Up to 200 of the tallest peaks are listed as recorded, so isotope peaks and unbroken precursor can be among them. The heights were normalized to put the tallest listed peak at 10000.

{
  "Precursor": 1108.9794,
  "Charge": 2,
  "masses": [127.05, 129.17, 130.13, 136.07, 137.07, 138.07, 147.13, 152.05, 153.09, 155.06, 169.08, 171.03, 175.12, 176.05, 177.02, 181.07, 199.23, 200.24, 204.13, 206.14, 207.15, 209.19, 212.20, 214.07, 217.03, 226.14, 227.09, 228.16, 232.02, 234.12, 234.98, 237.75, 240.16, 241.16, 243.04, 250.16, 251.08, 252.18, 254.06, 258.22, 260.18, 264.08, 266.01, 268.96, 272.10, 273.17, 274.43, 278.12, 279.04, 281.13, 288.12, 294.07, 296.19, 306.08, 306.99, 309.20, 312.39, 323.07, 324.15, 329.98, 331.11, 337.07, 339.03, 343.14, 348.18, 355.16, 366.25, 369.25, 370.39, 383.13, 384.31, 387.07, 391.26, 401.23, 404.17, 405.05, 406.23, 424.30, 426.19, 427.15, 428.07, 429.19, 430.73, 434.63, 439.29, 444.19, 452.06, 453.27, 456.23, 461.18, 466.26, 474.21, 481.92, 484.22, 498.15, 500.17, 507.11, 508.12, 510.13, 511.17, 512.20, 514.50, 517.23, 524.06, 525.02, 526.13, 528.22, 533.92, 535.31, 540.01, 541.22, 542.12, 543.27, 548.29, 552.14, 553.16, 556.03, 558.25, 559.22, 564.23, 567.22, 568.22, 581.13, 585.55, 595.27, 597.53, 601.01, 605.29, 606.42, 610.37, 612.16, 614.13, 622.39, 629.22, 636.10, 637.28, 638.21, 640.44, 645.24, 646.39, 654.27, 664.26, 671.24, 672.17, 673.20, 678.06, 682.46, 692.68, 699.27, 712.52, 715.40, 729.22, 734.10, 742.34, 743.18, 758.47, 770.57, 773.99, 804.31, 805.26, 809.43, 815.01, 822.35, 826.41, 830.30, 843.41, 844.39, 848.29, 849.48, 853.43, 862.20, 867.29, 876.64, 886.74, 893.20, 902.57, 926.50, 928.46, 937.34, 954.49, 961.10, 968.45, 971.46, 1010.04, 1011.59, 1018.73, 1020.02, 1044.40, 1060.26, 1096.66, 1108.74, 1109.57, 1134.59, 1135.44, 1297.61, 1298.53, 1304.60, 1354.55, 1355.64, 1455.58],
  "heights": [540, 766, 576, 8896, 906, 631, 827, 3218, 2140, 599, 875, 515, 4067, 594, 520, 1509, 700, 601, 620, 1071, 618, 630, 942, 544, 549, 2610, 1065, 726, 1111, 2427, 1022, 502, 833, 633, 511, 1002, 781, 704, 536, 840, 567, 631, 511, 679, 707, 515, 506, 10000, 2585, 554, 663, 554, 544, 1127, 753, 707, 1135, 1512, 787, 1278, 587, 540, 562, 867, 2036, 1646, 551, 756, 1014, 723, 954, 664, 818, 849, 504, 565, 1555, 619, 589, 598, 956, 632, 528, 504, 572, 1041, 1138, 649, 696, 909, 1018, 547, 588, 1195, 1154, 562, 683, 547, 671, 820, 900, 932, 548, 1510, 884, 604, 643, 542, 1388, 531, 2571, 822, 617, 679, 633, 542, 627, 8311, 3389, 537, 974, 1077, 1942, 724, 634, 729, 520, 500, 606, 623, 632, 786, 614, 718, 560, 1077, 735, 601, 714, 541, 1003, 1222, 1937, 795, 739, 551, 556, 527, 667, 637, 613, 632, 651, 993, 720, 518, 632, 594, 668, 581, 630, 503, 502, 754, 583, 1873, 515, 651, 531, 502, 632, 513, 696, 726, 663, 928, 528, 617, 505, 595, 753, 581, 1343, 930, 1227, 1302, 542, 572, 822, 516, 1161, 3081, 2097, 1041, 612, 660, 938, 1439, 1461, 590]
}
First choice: T[Phospho]PPQEETGYYQTALPGNDR (moderate, 75%); TPPQEET[Phospho]GYYQTALPGNDR (very weak, 20%)
Same sequence; the site is what is uncertain.
Protein match: Ubiquitin carboxyl-terminal hydrolase 25 (Usp25, P57080); Position in protein: 61-79
Annotation (best match):
b3-H3PO4 278.12
immonium Y 136.07
y5 558.25
y1 175.12
y5 iso1 559.22
b2 279.04
y5-NH3 541.22
y10 1134.59
a3 348.18
y6 671.24
y8 843.41
b4-H3PO4 406.23
b2-H3PO4 181.07
y12 iso1 1355.64
y12 1354.55
b5-H3PO4 535.31
y9 971.46
y18 2+ 1018.73
b6-H3PO4 664.26
y4-NH3 444.19
y10 iso1 1135.44
y6-NH3 654.27
y7 742.34
y4 461.18
y5-NH3 iso1 542.12
precursor-H3PO4 2+ 1060.26
y6 iso1 672.17
y8-NH3 826.41
y2-H2O 272.10
y11 1297.61
y9-NH3 954.49
y13 1455.58
y8 iso1 844.39
y3 404.17
b8-H3PO4 822.35
a5 605.29

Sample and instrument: In terms of species, the sample is from Mus musculus. These spectra were measured on Orbitrap Fusion Lumos. Fragment tolerance: 0.5 m/z.